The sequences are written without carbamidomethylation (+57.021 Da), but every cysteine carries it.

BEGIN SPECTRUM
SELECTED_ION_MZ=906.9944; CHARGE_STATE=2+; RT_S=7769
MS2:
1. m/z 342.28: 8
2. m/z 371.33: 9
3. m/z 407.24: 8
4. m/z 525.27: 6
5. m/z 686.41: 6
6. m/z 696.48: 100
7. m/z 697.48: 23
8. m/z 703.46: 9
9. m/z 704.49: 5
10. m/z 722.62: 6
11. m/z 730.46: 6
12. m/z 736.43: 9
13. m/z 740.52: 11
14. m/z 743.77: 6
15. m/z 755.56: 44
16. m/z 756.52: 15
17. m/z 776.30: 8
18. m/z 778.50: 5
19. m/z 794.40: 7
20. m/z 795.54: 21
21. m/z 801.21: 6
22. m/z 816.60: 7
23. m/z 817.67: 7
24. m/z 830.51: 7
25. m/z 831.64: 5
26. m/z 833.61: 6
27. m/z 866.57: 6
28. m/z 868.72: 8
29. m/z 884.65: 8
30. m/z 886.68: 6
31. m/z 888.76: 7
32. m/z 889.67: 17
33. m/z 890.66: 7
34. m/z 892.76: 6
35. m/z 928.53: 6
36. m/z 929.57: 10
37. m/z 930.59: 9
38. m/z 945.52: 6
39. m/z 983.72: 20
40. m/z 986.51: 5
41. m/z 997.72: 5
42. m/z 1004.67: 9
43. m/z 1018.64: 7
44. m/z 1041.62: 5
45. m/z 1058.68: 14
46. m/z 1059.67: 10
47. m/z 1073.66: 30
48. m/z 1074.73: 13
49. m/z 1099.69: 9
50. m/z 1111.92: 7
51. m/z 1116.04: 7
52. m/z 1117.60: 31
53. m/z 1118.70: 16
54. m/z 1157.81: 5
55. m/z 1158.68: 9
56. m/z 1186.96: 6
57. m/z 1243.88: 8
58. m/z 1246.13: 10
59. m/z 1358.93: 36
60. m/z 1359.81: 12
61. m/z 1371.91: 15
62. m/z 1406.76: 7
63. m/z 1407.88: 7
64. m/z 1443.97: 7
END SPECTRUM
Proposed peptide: VIDNPYQDIPLASVLR, probability 0.90
Elemental formula: C82H133N21O25
Precursor error: -2.2 ppm
Explained intensity: 22%
Bonds covered: 7 of 15
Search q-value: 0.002
Source protein: ATP-dependent helicase/nuclease subunit A (addA, P23478)
Observed mass: 1811.974 Da
Peak annotations:
m/z 755.56: y7
m/z 983.72: y9
m/z 1371.91: y12
m/z 756.52: y7 M+1
m/z 1058.68: b9
m/z 1059.67: b9 M+1
m/z 868.72: y8
m/z 830.51: b7
m/z 1111.92: y10
m/z 928.53: b8-NH3
m/z 945.52: b8
m/z 743.77: y13 2+
m/z 801.21: y14 2+
m/z 1041.62: b9-NH3

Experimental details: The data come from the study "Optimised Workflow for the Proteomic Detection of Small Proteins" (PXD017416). Sample origin: Bacillus subtilis subsp. subtilis str. 168. Sample conditions: strain: 168 trp+; material: cells; extract: trypsin digest; method: LTQ Orbitrap Elite, CID. The peptides result from digestion with trypsin. The spectra were recorded with CID fragmentation. Fragment m/z values are accurate only to about 0.5.